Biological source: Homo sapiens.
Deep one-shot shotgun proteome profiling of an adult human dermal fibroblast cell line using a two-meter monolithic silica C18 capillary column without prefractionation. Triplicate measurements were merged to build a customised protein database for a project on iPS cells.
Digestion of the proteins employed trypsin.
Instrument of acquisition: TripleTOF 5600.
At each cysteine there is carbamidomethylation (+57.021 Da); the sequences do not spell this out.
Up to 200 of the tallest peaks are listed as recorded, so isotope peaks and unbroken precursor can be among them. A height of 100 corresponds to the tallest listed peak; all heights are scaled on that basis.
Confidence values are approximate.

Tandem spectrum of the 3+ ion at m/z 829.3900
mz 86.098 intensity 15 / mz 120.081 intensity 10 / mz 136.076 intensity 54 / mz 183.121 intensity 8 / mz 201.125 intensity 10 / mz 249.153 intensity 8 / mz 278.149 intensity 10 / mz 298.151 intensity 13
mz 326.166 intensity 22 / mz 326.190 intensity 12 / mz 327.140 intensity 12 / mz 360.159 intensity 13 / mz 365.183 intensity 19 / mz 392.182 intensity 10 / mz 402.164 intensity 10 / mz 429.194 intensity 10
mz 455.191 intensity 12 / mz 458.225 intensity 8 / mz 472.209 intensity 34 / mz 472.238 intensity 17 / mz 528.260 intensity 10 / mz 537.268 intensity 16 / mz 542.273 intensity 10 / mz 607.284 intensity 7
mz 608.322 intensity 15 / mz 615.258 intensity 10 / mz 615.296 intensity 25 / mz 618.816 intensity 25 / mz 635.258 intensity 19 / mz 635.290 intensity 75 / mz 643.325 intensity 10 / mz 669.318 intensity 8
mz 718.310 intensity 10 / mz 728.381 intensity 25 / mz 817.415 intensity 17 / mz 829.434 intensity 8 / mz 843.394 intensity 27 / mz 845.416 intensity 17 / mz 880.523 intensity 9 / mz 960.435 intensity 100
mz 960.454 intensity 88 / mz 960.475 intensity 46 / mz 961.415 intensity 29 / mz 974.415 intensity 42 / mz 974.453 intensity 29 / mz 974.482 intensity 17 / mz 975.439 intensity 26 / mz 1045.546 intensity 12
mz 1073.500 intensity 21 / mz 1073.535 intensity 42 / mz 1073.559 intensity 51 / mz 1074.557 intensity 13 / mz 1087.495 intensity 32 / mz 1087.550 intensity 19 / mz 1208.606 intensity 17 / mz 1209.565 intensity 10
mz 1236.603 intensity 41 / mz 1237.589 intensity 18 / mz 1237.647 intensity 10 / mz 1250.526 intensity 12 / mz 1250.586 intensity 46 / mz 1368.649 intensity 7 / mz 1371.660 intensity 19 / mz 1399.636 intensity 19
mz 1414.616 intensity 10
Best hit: RAEDYPIDLYYLMDLSYSMK 99%
Elemental formula: C113H168N24O35S2; Share of listed intensity explained: 48%; Bonds covered: 11 of 19; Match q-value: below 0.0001; From protein: Integrin beta-1 (ITGB1, P05556); Position in protein: 137-156; Order not fixed by the main ion series: R1-D4, P6-I7, D14-Y17, M19-K20
Labelled peaks: 86.098 = Imm-L/I, 136.076 = Imm-Y, 201.125 = internal-LS, 278.149 = y2, 360.159 = internal-LMD, 365.183 = y3, 392.182 = internal-DLY, 455.191 = b4-NH3, 472.209 = b4, 528.260 = b9-H2O(2+), 537.268 = b9(2+), 607.284 = a5, 635.290 = b5, 817.415 = a7, 843.394 = y7, 845.416 = b7, 960.435 = b8, 974.415 = y8, 1073.535 = b9, 1087.495 = y9, 1236.603 = b10, 1250.586 = y10, 1371.660 = a11, 1399.636 = b11